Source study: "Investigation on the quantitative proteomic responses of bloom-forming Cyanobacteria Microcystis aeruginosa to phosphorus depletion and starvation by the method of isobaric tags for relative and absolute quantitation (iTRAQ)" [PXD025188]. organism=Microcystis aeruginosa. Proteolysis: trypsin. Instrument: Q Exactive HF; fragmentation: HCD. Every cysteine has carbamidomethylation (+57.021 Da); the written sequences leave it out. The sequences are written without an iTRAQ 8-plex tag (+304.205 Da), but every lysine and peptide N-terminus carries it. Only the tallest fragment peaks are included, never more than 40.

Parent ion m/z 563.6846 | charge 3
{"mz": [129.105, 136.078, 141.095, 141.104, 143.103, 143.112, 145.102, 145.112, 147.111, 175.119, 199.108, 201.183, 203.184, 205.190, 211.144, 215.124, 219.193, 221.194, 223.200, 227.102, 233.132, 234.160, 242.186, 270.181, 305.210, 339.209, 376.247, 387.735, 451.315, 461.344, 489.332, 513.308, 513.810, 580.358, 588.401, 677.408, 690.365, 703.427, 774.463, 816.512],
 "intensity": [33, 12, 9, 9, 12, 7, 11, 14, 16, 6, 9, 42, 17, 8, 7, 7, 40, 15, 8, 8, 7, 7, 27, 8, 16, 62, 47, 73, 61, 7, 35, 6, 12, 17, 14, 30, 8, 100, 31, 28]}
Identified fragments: 451.315 = y1 | 580.358 = y2 | 677.408 = y3 | 339.209 = y3²⁺ | 774.463 = y4 | 387.735 = y4²⁺ | 376.247 = b1 | 489.332 = b2 | 588.401 = b3 | 703.427 = b4 | 816.512 = b5 | 199.108 = internal PE-CO | 227.102 = internal PE | 305.210 = cleaved tag
Suggested sequence: ALVDLVPPEK (prob. 0.99)
Modified residues: only the fixed ones | Elemental formula: C64[13C]14H133N17[15N]2O21 | Share of listed intensity explained: 60% | Bonds covered: 9 of 9 | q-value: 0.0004